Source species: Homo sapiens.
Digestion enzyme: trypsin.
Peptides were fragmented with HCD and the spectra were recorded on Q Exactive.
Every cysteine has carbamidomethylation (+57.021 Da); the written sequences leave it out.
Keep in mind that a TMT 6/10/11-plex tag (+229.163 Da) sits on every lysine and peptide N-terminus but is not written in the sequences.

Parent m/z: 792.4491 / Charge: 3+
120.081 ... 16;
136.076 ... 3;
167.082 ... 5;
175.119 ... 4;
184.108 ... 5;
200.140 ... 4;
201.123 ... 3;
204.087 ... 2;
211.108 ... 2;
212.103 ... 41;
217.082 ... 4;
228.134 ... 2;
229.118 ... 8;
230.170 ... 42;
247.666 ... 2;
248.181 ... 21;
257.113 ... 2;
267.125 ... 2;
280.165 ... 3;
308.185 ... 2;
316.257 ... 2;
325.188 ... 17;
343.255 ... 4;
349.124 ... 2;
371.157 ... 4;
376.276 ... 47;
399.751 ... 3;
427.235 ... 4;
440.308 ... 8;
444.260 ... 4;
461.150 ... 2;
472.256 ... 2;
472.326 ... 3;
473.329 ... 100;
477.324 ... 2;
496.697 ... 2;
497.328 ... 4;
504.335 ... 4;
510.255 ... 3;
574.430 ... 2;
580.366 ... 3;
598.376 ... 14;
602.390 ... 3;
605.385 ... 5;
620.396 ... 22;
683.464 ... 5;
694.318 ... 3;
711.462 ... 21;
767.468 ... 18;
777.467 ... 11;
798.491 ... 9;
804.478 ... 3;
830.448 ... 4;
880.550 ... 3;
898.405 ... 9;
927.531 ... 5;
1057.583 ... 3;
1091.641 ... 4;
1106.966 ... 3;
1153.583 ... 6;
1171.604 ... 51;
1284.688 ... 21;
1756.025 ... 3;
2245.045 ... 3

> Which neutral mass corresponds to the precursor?
First m/z − 1.00728, then × 3: 2374.325 Da.

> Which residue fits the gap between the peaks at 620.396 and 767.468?
Delta = 147.072; match: phenylalanine (F) (residue mass 147.068).

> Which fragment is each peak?
473.329 is y2, 1171.604 is b9, 376.276 is y1, 230.170 is whole tag, 212.103 is internal PN, 620.396 is y3, 711.462 is b5, 1284.688 is b10, 767.468 is y4, 325.188 is internal LPN, 120.081 is imm(F), 598.376 is b4, 798.491 is b6, 229.118 is internal DL, 440.308 is b2, 1153.583 is b9-H2O, 683.464 is a5, 184.108 is internal PN-CO, 927.531 is b7, 497.328 is b3, 217.082 is internal SE, 1091.641 is y7, 200.140 is internal NL-CO, 201.123 is internal IS, 580.366 is b4-H2O, 880.550 is y5, 602.390 is y3-H2O, 472.256 is internal PNLF, 461.150 is internal SEED, 228.134 is internal NL

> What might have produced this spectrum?
PLGTISEEDLPNLFFPK
Match probability: 99%